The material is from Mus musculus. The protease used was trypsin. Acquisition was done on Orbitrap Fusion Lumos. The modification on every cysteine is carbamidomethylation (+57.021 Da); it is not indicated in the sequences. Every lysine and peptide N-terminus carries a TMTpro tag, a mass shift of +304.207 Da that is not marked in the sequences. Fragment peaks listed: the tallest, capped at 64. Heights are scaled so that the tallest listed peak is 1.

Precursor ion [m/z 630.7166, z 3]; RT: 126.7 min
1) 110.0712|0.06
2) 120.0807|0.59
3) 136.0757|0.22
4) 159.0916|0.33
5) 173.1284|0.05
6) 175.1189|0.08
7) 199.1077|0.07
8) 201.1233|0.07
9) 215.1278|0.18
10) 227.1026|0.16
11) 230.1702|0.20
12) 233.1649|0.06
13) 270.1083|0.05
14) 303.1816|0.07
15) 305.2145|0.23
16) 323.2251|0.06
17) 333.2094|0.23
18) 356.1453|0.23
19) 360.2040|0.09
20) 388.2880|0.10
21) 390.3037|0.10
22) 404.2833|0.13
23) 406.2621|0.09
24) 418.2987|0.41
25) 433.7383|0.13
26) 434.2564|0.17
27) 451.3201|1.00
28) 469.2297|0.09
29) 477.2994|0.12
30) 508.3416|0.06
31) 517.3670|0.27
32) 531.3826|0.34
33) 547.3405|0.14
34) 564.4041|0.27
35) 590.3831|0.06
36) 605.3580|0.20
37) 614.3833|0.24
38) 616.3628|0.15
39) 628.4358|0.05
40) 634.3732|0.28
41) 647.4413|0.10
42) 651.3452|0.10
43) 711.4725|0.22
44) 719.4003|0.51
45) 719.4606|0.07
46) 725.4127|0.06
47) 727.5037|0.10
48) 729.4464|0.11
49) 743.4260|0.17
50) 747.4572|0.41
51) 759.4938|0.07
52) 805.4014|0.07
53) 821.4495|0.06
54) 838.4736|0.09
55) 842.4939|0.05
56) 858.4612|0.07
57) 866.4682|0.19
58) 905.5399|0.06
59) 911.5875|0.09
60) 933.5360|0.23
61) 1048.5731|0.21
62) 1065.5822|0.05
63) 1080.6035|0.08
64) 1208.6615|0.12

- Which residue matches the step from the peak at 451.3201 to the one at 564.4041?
  The gap amounts to 113.0840; the matching residue is leucine or isoleucine (L/I) at residue mass 113.0841.

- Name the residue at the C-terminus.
  Lysine [K].

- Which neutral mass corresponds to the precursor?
  Applying (m/z − 1.00728) × 3 yields 1889.128 Da.

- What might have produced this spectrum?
  TAQNFLSIFLK
Reliability: 0.99

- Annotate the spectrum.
  120.08 (imm F); 305.21 (tag ion); 406.26 (b1); 451.32 (y1); 477.30 (b2); 564.40 (y2); 605.36 (b3); 711.47 (y3); 719.40 (b4); 838.47 (a5); 866.47 (b5); 911.59 (y5); 1048.57 (b7-H2O)

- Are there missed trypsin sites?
  None present.

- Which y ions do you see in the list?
  y1, y2, y3 and y5.

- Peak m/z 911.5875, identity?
  Peak m/z 911.5875 -> y5: the last 5 residues (SIFLK), charge 1+.

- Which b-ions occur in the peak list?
  b1, b2, b3, b4 and b5.